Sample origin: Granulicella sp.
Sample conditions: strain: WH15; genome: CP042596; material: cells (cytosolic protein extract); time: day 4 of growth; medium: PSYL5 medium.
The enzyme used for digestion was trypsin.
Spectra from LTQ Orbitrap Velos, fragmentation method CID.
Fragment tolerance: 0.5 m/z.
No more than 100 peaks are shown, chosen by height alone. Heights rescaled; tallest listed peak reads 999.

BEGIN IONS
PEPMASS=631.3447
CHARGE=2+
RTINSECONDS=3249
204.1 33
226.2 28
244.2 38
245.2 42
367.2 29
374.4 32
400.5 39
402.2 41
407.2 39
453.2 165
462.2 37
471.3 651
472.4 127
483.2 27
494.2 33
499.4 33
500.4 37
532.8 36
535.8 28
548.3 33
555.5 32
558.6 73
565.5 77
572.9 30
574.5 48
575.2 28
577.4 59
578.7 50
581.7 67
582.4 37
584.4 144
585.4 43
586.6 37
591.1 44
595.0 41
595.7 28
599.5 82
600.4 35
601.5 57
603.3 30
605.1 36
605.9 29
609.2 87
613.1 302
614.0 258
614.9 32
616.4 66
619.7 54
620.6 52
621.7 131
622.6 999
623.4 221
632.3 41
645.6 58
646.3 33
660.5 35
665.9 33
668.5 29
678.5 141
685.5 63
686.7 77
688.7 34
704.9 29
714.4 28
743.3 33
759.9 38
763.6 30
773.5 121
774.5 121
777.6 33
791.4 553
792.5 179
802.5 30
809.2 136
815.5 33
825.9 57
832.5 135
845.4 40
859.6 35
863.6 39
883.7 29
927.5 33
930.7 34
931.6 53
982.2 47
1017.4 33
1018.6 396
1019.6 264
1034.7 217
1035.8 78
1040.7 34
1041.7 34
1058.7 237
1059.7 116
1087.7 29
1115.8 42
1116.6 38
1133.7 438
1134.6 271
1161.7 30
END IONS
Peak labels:
y2+	204.1
y4+	374.4
y5+	471.3
y6+	584.4
y7+	685.5
y8+	832.5
y10+	1018.6
y11+	1133.7
b2+	244.2
b7+	791.4
b10+	1058.7
y5-H2O+	453.2
y7-NH3+	668.5
y8-NH3+	815.5
b2-H2O+	226.2
b7-H2O+	773.5
b9-H2O+	927.5
a4+	402.2
a11+	1087.7
precursor-H2O++	622.6
y5+ isotope	472.4
y6+ isotope	585.4
b7+ isotope	792.5
y10+ isotope	1019.6
b10+ isotope	1059.7
y11+ isotope	1134.6
Candidate sequences:
- KN[Deamidated]GEFTIPGIGK (0.65)
- KN[Deamidated]GEFTIPGLGK (0.30)
The sequence fits with Ile and with Leu.